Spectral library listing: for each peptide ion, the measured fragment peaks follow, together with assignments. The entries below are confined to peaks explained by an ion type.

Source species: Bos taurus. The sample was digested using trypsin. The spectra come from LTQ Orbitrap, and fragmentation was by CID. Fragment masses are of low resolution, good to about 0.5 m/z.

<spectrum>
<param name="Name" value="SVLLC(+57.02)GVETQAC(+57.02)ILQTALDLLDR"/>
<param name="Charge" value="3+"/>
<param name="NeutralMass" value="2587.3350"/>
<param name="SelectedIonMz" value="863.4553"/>
<mz>631.3 716.1 815.7 914.0 916.7 979.7 1036.7 1089.0 1093.5 1141.1 1145.2 1150.1 1158.7 1318.6</mz>
<height>29.0 14.1 65.0 100.0 19.1 62.1 58.4 12.8 76.0 26.7 28.4 37.5 13.3 20.9</height>
<annotation>"y5+" "y12++" "y14++ or y7+" "b17-H2O++" "y8+" "b18++" "b19++" "y19++" "b20++" "b21-H2O++" "y20++" "b21++" "b11+" "b12+"</annotation>
</spectrum>
Estimated probability: 0.98